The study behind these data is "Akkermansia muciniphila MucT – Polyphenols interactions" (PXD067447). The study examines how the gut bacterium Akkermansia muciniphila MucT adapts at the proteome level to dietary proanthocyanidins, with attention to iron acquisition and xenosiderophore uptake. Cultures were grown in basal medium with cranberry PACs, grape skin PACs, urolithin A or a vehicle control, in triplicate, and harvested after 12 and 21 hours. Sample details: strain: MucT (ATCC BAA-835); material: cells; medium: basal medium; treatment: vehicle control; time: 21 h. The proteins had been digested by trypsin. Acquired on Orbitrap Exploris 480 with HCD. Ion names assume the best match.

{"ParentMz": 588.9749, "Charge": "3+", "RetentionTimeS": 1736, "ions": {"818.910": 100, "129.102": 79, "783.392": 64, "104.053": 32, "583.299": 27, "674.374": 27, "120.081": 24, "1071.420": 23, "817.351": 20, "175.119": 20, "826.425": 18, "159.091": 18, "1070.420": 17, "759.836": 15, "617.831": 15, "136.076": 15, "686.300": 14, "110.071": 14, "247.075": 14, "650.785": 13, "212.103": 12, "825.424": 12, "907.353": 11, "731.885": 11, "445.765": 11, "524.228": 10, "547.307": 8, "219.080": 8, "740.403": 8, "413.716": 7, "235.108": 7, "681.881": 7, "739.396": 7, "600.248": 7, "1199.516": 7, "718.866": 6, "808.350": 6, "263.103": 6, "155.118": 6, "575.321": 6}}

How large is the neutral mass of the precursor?
The value is 1763.903 Da, the product of (m/z − 1.00728) and 3.

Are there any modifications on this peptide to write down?
No, nothing to report.

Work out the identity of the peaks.
y1 +R (175.119); y7(2+) (445.765); y10(2+) +TNE (617.831); y11(2+) +I (674.374); y12(2+) +D (731.885); y13(2+) +C (783.392); y14(2+) +A (818.910); precursor-NH3(3+) (583.299); F immonium (120.081)

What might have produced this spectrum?
1. KACDITNEGFRELLR	confident, 99%

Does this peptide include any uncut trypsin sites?
The count is 2, after K1 and R11.

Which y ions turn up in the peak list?
y1, y7, y10, y11, y12, y13 and y14.

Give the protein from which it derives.
Xaa-Pro aminopeptidase (Amuc_1106, B2UR47), residues 187 to 201.

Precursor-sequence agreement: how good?
Calculation gives m/z 588.9736, hence an error of +2.3 ppm.